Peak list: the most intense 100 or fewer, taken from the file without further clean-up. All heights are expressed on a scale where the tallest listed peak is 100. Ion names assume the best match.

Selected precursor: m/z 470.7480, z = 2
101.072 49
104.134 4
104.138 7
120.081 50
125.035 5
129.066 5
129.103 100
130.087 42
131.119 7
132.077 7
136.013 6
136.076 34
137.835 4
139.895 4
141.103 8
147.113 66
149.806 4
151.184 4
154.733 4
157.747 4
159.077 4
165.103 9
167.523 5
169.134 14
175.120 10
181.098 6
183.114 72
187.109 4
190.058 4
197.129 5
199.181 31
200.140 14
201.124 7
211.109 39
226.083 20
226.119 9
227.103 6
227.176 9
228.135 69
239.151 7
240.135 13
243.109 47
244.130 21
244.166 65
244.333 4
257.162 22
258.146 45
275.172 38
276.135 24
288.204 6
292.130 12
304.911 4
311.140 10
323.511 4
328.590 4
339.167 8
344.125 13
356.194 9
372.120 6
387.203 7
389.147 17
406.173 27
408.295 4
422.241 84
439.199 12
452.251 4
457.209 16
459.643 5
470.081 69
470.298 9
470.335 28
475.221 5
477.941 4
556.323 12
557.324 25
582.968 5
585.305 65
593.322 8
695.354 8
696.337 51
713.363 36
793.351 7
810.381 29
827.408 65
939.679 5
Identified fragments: 147.113 (y(1) +K); 275.172 (y(2) +Q); 422.241 (y(3) +F); 585.305 (y(4) +Y); 713.363 (y(5) +Q); 827.408 (y(6) +N); 228.135 (b(2) +LN); 356.194 (b(3) +Q); 129.103 (y(1)-H2O); 130.087 (y(1)-NH3); 257.162 (y(2)-H2O); 258.146 (y(2)-NH3); 696.337 (y(5)-NH3); 810.381 (y(6)-NH3); 211.109 (b(2)-NH3); 339.167 (b(3)-NH3); 200.140 (a(2)); 243.109 (internal-NQ); 276.135 (internal-FQ); 292.130 (internal-QY); 311.140 (internal-YF); 406.173 (internal-NQY); 439.199 (internal-QYF); 101.072 (Imm-Q); 120.081 (Imm-F); 136.076 (Imm-Y)
Peptide candidates:
  LNQYFQK, probability 99%
Modifications: none
Theoretical neutral mass: 939.4814 Da
Mass error: +0.0 ppm
Matched intensity: 61%
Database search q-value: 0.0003
From protein: ATP-dependent RNA helicase A (Dhx9, O70133)
Residues: 187-193
Taxon: Mus musculus
Residues whose order the peaks leave open: none

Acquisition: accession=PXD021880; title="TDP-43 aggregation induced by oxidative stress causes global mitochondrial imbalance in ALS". The biological material was derived from Mus musculus. Digestion protease: trypsin. The instrument used was Q Exactive HF. Multiply charged fragments may be listed at their singly charged m/z, since the data were charge-deconvoluted.